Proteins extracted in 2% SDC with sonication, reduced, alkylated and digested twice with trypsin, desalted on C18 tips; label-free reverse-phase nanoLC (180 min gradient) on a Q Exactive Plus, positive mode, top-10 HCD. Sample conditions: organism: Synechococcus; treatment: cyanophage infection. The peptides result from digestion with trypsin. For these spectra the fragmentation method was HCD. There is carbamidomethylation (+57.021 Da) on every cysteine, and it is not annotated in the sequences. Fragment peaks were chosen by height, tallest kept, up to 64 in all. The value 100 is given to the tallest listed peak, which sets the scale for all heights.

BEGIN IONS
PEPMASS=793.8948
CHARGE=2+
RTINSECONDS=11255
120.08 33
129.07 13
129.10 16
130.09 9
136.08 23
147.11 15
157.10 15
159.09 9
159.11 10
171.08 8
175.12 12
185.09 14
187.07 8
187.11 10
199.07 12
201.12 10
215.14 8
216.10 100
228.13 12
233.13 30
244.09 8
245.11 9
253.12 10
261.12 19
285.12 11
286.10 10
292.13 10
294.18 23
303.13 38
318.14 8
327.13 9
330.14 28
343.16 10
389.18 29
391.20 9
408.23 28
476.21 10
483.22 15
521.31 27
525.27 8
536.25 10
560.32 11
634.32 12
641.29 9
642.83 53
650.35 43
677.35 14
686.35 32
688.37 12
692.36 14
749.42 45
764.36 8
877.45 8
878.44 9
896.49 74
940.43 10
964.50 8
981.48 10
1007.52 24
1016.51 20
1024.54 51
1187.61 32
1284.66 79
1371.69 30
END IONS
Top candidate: TNSPYQFVELNFK, probability 0.99
Mods: none | Elemental formula: C74H107N17O22 | Calculated mass: 1585.7777 Da | Error: -1.6 ppm | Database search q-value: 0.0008 | Cleavage: one end was not made by the enzyme | Residues whose order the peaks leave open: T1-N2
Interpreted peaks: b2 at 216.10 | y10 at 1284.66 | y7 at 896.49 | y10++ at 642.83 | y8 at 1024.54 | y6 at 749.42 | y5 at 650.35 | b3 at 303.13 | imm F at 120.08 | y11++ at 686.35 | y9 at 1187.61 | int(PY-CO) at 233.13 | y11 at 1371.69 | int(PYQ) at 389.18 | y3 at 408.23 | y4 at 521.31 | y8-NH3 at 1007.52 | y2 at 294.18 | imm Y at 136.08 | int(PY) at 261.12 | y1-H2O at 129.10 | int(SP-CO) at 157.10 | y1 at 147.11 | int(SP) at 185.09 | y11-H2O++ at 677.35 | y10-NH3++ at 634.32 | b2-NH3 at 199.07 | int(LN) at 228.13 | b3-H2O at 285.12 | int(YQ) at 292.13 | int(PYQF) at 536.25 | b3-NH3 at 286.10 | int(SPYQ) at 476.21 | y3-NH3 at 391.20 | y1-NH3 at 130.09 | int(PYQFVE) at 764.36